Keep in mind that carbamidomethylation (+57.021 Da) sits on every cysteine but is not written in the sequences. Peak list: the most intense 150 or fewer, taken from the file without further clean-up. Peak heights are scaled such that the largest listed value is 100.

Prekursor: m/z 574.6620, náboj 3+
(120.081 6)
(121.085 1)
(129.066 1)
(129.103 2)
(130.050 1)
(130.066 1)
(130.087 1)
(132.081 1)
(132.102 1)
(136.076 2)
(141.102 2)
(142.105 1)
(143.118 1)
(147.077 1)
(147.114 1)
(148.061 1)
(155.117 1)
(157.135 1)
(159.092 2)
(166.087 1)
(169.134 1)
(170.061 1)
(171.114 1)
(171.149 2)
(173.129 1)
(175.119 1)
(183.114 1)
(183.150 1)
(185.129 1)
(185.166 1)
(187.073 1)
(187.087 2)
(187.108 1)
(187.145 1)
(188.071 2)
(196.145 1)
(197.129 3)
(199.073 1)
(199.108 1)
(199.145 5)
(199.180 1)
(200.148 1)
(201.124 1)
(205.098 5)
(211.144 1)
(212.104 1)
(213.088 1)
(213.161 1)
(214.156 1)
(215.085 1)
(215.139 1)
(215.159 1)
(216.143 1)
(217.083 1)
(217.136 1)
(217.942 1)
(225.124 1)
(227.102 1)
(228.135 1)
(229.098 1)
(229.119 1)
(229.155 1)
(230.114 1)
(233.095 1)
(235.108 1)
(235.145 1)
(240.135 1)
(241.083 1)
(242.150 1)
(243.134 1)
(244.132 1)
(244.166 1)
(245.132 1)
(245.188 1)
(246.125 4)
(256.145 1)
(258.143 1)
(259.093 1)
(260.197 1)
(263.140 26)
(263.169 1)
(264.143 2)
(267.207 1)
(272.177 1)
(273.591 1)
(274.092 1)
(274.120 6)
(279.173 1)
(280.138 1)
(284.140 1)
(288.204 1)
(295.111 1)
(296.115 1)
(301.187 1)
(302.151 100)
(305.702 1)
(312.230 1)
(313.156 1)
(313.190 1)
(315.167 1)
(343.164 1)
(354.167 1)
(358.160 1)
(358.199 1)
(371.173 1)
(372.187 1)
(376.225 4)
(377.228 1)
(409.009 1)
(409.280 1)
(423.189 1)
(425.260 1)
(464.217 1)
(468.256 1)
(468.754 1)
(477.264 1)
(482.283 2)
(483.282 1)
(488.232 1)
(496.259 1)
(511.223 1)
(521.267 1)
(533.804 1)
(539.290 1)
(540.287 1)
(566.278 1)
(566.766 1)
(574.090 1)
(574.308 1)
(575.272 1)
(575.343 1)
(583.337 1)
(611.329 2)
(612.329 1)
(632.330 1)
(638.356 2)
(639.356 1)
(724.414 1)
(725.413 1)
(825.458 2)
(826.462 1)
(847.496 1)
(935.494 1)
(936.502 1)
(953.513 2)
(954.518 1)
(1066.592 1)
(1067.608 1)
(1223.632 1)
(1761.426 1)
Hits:
* QIESVVLQTLEGHLR, probable
Mods: none
Formula: C75H128N22O24
Explained intensity: 9%
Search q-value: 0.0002
Source protein: Band 7 domain-containing protein (NEMVEDRAFT_v1g189130, A7SF43)
Identified fragments:
ion	m/z
y1	175.119
y2	288.204
y3	425.260
y4	482.283
y5	611.329
y6	724.414
y7	825.458
y8	953.513
y8(2+)	477.264
y9	1066.592
y9(2+)	533.804
y10(2+)	583.337
b2	242.150
y8-18(2+)	468.256
y8-17(2+)	468.754
b2-17	225.124
b3-17	354.167
b6-18	638.356
a2	214.156
a2 iso1	215.159
y4 iso1	483.282
y5 iso1	612.329
b6-18 iso1	639.356
y6 iso1	725.413
y7 iso1	826.462
y8 iso1	954.518

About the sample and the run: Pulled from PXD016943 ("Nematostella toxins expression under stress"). Organism of origin: Nematostella vectensis. For digestion, trypsin was used. Precursors were fragmented using HCD; instrument: Q Exactive.